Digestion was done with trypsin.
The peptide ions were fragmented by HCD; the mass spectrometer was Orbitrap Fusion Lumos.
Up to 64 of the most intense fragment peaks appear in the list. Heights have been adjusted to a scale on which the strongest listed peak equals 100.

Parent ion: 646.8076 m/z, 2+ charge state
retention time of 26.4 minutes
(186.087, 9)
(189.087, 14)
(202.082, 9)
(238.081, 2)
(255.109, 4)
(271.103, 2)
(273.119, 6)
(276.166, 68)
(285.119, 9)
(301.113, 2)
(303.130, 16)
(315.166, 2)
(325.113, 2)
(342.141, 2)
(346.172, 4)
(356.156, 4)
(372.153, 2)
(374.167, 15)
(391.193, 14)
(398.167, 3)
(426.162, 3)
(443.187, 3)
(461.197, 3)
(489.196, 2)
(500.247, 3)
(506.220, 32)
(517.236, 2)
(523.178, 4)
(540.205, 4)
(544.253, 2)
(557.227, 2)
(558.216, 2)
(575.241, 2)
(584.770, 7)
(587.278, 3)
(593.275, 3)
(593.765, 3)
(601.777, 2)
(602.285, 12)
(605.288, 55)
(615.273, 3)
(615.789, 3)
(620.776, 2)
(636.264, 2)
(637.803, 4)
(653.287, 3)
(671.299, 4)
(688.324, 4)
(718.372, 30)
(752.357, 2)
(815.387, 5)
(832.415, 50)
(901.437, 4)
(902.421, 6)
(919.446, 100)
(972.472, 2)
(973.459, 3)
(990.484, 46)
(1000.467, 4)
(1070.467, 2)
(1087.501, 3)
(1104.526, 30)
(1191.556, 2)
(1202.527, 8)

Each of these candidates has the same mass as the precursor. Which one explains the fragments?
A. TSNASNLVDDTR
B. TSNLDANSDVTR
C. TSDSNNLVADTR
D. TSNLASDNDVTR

A

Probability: 99%
Peak labels: 919.446 (y8) | 276.166 (y2) | 605.288 (y5) | 832.415 (y7) | 990.484 (y9) | 506.220 (y4) | 718.372 (y6) | 1104.526 (y10) | 303.130 (b3) | 374.167 (b4) | 189.087 (b2) | 391.193 (y3) | 186.087 (internal NA) | 285.119 (b3-H2O) | 202.082 (internal SN) | 273.119 (internal SNA) | 902.421 (b9) | 815.387 (y7-NH3) | 671.299 (b7-NH3) | 346.172 (a4) | 637.803 (precursor-H2O 2+) | 356.156 (b4-H2O) | 901.437 (y8-H2O) | 255.109 (internal SNA-H2O) | 688.324 (b7) | 461.197 (b5) | 1087.501 (y10-NH3) | 443.187 (b5-H2O) | 587.278 (y5-H2O) | 973.459 (y9-NH3) | 972.472 (y9-H2O) | 315.166 (internal SNL) | 1191.556 (y11) | 558.216 (b6-NH3) | 544.253 (y10-NH3 2+) | 557.227 (b6-H2O) | 489.196 (y4-NH3) | 575.241 (b6)